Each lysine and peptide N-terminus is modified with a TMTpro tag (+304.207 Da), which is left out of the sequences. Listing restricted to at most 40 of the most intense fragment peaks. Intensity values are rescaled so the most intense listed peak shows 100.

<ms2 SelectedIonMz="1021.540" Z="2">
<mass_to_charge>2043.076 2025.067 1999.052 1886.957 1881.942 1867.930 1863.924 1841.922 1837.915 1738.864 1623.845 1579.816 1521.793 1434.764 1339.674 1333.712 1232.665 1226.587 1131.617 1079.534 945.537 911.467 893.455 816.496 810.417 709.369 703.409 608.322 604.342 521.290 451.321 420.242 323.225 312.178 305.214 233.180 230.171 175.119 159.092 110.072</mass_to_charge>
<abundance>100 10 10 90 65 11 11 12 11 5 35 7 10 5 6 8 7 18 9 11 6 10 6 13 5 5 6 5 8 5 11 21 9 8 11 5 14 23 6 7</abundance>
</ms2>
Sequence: DTSTTTWQ[+0.9840]IVSATVAR (high, 99%)
Chemical formula: C82[13C]7H145N21[15N]2O31
Intensity explained: 33%
Cleavages seen: 11 of 15
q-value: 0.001
Protein match: Titin (TTN, Q8WZ42)
Organism: Homo sapiens
Order not shown by the fragments: S11-A15
Explained peaks: 159.09 -> immonium W, 175.12 -> y1, 305.21 -> tag ion, 420.24 -> b1, 521.29 -> b2, 604.34 -> y6, 608.32 -> b3, 703.41 -> y7, 709.37 -> b4, 810.42 -> b5, 816.50 -> y8, 893.46 -> b6-H2O, 911.47 -> b6, 945.54 -> y9, 1079.53 -> b7-H2O, 1131.62 -> y10, 1226.59 -> b8, 1232.67 -> y11, 1333.71 -> y12, 1339.67 -> b9, 1434.76 -> y13, 1521.79 -> y14

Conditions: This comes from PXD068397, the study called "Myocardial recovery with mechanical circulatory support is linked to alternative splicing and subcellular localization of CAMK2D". The sample under study is from Homo sapiens. The protease used was trypsin. Note that the instrument was Q Exactive HF-X. These are deconvoluted peaks, so an ion of higher charge, the precursor included, can appear at its 1+ m/z.